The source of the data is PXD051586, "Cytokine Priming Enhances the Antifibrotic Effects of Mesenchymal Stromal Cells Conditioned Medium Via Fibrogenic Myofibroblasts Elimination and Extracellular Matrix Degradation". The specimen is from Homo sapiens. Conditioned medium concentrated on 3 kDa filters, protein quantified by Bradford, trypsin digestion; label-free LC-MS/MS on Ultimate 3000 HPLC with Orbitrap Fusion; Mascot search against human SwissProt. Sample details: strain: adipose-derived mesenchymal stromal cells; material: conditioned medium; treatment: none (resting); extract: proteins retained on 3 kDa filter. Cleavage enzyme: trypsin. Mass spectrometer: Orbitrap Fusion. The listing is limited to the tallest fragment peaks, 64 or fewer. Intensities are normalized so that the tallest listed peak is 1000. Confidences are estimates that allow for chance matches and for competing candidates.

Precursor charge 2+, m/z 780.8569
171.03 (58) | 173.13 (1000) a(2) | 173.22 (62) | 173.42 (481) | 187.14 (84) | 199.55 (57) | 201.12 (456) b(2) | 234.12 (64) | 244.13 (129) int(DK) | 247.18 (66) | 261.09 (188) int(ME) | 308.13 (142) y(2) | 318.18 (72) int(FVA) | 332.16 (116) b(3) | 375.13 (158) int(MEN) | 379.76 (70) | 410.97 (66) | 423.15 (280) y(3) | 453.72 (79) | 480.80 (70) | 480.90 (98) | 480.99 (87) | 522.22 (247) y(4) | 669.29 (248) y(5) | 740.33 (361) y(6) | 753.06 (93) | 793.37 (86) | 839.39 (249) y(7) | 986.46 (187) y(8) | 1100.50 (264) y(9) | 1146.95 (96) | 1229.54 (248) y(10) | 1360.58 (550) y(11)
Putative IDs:
1) TVMENFVAFVDKC[+58.0055] (0.99)
PTMs: carboxymethylation on C13
Formula: C69H105N15O22S2
Calculated monoisotopic mass: 1559.7000 Da
Error: -0.5 ppm
Explained intensity: 75%
Backbone bonds with an ion: 10 of 12
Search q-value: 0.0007
From protein: Albumin (ALB, P02769)
Specificity: one end was not made by the enzyme
Order taken from the database: T1-V2, K12-C13